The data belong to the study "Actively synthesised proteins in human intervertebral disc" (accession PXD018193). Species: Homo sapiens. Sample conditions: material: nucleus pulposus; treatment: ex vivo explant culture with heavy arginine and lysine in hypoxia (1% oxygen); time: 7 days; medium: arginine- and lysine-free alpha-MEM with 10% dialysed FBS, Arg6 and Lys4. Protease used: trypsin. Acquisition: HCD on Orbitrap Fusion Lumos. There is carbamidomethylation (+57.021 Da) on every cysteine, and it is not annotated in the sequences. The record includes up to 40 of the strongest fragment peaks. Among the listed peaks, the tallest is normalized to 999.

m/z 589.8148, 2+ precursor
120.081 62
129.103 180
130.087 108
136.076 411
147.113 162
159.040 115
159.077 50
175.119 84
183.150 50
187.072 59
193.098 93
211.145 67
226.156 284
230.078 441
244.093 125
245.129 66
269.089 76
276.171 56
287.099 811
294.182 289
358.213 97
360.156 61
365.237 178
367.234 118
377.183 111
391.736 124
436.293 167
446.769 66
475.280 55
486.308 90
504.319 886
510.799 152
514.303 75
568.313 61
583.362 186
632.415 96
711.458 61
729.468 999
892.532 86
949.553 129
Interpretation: (carb)-DAGYPKPIFK
ID confidence: 90%
Other contenders: none in contention
Mods: carbamylation on the N-terminus | Elemental formula: C56H83N13O15 | Explained intensity: 85% | Cleavages seen: 8 of 9 | Protein match: Proteoglycan 4 (PRG4, Q92954) | Protein's organism: Homo sapiens | Order not fixed by the main ion series: P7-I8
Ion assignments: 729.468 is y6; 504.319 is y4; 287.099 is b3; 230.078 is b2; 136.076 is Y immonium; 294.182 is y2; 226.156 is int. PK; 583.362 is int. PKPIF; 129.103 is y1-H2O; 365.237 is y6 2+; 436.293 is int. PKPI; 147.113 is y1; 510.799 is y9 2+; 949.553 is y8; 159.040 is b1; 130.087 is y1-NH3; 358.213 is int. PIF; 632.415 is y5; 486.308 is y4-H2O; 892.532 is y7; 269.089 is b3-H2O; 211.145 is int. PI; 446.769 is y7 2+; 120.081 is F immonium; 276.171 is y2-H2O; 475.280 is y8 2+; 183.150 is int. PI-CO